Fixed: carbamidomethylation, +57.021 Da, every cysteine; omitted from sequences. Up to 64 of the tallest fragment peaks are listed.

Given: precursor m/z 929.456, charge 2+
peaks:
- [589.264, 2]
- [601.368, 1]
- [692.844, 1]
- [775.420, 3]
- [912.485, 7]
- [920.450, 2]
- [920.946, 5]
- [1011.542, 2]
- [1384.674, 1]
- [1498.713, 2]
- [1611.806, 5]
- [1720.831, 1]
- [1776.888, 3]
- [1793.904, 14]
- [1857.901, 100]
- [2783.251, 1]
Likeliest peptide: M[+15.9949]VLNDGNSVHSSIEALR (confidence 99%)
Modifications: oxidation on M1; Theoretical neutral mass: 1856.9051 Da; Explained intensity: 87%; Bond coverage: 8 of 16; Source protein: Uncharacterized LOC116054692 (LOC116054692, A0A8C9Y2M6); Location: 333-349
Assignments:
589.26: b_5
601.37: y_5
692.84: y_13 2+
775.42: y_7
912.49: y_8
920.45: precursor-H2O 2+
920.95: precursor-NH3 2+
1011.54: y_9
1384.67: y_13
1498.71: y_14
1611.81: y_15
1857.90: precursor

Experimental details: Digested with trypsin. Instrument: timsTOF Pro.